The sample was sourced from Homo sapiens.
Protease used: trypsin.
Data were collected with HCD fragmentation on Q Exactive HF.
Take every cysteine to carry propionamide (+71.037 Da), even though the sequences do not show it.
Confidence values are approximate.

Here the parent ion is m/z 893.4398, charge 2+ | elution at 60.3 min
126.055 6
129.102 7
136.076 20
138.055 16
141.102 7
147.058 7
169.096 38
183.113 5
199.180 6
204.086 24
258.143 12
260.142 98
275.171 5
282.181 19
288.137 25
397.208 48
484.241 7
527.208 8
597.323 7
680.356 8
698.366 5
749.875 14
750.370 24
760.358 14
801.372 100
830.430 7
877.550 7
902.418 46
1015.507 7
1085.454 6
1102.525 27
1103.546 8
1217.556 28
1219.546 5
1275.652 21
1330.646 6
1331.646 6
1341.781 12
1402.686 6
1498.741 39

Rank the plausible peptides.
CIPALDSLTPANEDQK, confident, 99%

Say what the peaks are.
- y2, 275.171
- y7, 801.372
- y8, 902.418
- y9, 1015.507
- y10, 1102.525
- y11, 1217.556
- y12, 1330.646
- y14, 1498.741
- y14++, 749.875
- b2, 288.137
- y1-H2O, 129.102
- y2-NH3, 258.143
- a1, 147.058
- a2, 260.142
- int(PA-CO), 141.102
- int(PA), 169.096
- int(IPA), 282.181
- int(PALD), 397.208
- int(PALDS), 484.241
- int(PANED), 527.208
- int(PALDSL), 597.323
- y14++ 13C, 750.370
- y12 13C, 1331.646

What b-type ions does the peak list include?
b2.